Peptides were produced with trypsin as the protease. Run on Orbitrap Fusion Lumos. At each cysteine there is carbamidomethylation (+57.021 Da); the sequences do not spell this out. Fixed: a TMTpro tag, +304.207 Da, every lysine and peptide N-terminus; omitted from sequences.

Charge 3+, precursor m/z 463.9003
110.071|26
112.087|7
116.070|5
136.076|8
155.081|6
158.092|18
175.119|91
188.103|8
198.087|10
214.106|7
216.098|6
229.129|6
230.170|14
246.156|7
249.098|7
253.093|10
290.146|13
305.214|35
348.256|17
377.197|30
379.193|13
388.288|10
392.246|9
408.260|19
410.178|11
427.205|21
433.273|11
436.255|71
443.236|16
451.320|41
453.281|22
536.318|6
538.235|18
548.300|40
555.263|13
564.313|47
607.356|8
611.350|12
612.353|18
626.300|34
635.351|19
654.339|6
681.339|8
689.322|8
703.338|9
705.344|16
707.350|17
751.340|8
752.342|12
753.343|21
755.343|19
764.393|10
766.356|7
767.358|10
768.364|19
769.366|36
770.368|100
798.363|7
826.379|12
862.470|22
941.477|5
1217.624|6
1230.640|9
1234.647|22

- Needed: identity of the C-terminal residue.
  R, arginine.

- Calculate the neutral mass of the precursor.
  Neutral mass: 1388.679 Da; formula: (m/z − 1.00728) × 3.

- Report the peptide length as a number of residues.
  It has 9 residues.

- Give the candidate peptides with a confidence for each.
  MQAEAQHDR
Confidence: 0.99
Other possibilities: nothing close

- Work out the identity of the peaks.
  Imm-H (110.071) | Imm-R-NH3 (112.087) | y(1)-NH3 (158.092) | y(1) (175.119) | y(3)++ (214.106) | y(2) (290.146) | whole tag (305.214) | a(1) (408.260) | y(3)-NH3 (410.178) | y(3) (427.205) | b(1) (436.255) | a(2) (536.318) | y(4)-NH3 (538.235) | y(4) (555.263) | b(2) (564.313) | a(3) (607.356) | y(5) (626.300) | b(3) (635.351) | y(6) (755.343) | b(4) (764.393) | y(7) (826.379)

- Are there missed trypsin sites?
  None present.

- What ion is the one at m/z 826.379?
  m/z 826.379 is due to y(7), that is, the last 7 residues (AEAQHDR), charge 1+.

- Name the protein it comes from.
  Serine/threonine-protein kinase TAO1 (Taok1, Q5F2E8), residues 821 to 829.

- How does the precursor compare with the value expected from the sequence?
  Theoretical m/z 463.9003; mass error 0.0 ppm.